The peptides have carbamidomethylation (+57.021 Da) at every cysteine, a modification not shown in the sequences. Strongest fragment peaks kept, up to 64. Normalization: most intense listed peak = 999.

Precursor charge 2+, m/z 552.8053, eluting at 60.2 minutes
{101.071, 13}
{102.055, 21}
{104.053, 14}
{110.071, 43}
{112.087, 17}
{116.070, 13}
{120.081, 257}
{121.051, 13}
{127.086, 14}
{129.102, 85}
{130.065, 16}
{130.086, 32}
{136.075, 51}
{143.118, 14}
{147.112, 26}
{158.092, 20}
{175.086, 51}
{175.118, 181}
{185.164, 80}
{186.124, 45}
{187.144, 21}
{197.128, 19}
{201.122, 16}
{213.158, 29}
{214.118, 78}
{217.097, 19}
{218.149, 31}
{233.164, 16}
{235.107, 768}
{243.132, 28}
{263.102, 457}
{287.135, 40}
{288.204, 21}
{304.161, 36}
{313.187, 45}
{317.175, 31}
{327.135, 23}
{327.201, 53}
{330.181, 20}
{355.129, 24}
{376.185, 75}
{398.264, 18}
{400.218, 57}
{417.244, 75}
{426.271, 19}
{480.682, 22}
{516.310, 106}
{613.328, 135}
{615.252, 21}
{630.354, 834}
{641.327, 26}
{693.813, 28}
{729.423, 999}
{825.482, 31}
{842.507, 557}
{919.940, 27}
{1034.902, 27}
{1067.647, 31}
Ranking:
- DFLVNVLER	secure, 99%
Modified residues: none; Molecular formula: C50H81N13O15; Matched intensity: 86%; Cleavages seen: 7 of 8; Taxon: Mus musculus; Observed mass: 1103.596 Da
Explained peaks:
102.055 → Imm-E
112.087 → Imm-R-NH3
120.081 → Imm-F
158.092 → y1-NH3
175.118 → y1
185.164 → LV-CO internal
186.124 → VN-CO internal
213.158 → LV internal
214.118 → VN internal
235.107 → a2
243.132 → LE internal
263.102 → b2
287.135 → y2-NH3
304.161 → y2
313.187 → VNV internal
327.201 → LVN internal
376.185 → b3
400.218 → y3-NH3
417.244 → y3
426.271 → LVNV internal
516.310 → y4
613.328 → y5-NH3
630.354 → y5
729.423 → y6
825.482 → y7-NH3
842.507 → y7

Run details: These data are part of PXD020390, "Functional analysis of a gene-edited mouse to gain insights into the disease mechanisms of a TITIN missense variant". organism=Mus musculus. The sample: material: heart. For digestion, trypsin was used. Acquisition instrument: Q Exactive.